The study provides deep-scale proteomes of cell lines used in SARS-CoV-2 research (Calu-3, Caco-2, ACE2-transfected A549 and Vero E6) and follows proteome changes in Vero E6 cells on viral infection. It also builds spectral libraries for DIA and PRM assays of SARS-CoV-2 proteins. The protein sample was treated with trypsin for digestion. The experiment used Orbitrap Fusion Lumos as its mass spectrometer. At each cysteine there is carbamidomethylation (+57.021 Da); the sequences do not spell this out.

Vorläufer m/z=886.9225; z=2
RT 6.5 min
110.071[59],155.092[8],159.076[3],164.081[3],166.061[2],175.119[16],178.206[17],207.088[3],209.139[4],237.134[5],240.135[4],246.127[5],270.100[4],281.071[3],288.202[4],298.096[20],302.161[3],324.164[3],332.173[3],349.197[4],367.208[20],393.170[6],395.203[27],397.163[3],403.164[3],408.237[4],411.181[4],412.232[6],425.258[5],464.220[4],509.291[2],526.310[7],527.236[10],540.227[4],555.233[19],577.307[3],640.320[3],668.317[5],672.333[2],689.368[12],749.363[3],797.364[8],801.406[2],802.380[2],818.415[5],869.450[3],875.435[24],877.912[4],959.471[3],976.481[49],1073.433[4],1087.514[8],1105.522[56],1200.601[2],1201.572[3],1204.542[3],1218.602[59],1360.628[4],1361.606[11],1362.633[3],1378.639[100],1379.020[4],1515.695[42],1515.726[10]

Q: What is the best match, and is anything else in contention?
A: ASVHCLETGEYTHIR
How sure: 0.99

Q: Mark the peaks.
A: 175.119 y1, 288.202 y2, 425.258 y3, 526.310 y4, 689.368 y5, 818.415 y6, 875.435 y7, 976.481 y8, 1105.522 y9, 1218.602 y10, 1378.639 y11, 1515.695 y12, 159.076 b2, 395.203 b4, 555.233 b5, 668.317 b6, 797.364 b7, 408.237 y3-NH3, 1087.514 y9-H2O, 1200.601 y10-H2O, 1201.572 y10-NH3, 1360.628 y11-H2O, 1361.606 y11-NH3, 240.135 b3-H2O, 367.208 a4, 527.236 a5, 640.320 a6, 877.912 precursor-H2O^2, 209.139 int. VH-CO, 237.134 int. VH, 270.100 int. HC-CO, 298.096 int. HC, 324.164 int. SVH, 397.163 int. VHC, 403.164 int. CLE, 411.181 int. HCL, 110.071 immonium H

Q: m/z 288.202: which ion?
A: The peak at m/z 288.202 is y2: the last 2 residues (IR), charge 1+.

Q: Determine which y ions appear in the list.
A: y1, y2, y3, y4, y5, y6, y7, y8, y9, y10, y11 and y12.